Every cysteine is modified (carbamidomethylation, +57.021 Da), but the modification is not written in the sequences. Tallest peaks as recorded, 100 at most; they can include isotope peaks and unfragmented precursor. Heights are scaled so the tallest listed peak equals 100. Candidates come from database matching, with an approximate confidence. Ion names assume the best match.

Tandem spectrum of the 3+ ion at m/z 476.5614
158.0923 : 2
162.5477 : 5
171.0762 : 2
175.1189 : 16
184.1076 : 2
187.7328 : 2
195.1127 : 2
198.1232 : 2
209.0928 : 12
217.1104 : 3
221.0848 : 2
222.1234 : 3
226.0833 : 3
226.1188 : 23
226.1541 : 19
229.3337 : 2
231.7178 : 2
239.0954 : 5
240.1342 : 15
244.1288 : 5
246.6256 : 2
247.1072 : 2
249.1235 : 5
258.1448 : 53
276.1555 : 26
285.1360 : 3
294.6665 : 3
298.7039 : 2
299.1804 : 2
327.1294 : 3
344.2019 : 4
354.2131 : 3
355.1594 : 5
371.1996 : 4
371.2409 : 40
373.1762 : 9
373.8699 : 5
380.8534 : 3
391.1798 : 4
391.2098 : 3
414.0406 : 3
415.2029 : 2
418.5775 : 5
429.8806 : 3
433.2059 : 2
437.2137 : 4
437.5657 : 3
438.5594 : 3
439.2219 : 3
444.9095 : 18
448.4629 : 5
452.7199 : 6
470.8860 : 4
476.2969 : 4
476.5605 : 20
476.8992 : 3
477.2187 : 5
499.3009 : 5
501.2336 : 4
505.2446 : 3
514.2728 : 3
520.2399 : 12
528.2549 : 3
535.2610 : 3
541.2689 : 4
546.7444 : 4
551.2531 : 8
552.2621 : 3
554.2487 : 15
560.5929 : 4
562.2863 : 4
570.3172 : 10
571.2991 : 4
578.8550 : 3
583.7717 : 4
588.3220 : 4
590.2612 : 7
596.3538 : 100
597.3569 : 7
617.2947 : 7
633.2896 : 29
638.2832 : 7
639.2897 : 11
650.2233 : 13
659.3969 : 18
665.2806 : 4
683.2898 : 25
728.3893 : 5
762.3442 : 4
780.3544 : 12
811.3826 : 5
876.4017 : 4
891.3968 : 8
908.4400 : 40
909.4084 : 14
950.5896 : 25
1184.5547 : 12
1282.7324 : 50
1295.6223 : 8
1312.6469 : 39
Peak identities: 258.1448: y2-H2O, 908.4400: y7, 1312.6469: y10, 633.2896: int(PKEYN(+0.98)), 276.1555: y2, 683.2898: y5, 226.1188: b2-H2O, 476.5605: precursor+++, 554.2487: y4, 520.2399: b4, 1184.5547: y9, 373.1762: b3, 1295.6223: y10-NH3, 891.3968: y7-NH3, 617.2947: b5, 244.1288: b2, 355.1594: b3-H2O, 811.3826: y6, 665.2806: y5-H2O, 391.1798: y3, 470.8860: precursor-NH3+++, 583.7717: y9-H2O++, 528.2549: y8++, 476.8992: precursor+++ iso1
Leading candidate: DKEFPKEYN(+0.98)EK (99%)
Backbone bonds with an ion: 9 of 10 | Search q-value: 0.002 | Source protein: Pre-B-cell leukemia transcription factor-interacting protein 1-like isoform X1 (LOC113116468, A0A6P6R5V5) | Residues: 642-652 | Measured neutral mass: 1426.662 Da | Order not shown by the fragments: E10-K11

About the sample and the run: Sampled organism(s): Carassius carassius. Recorded for this sample: material: brain; extract: phosphopeptides (TiO2 enrichment). The protease here was trypsin. Instrument used: Q Exactive.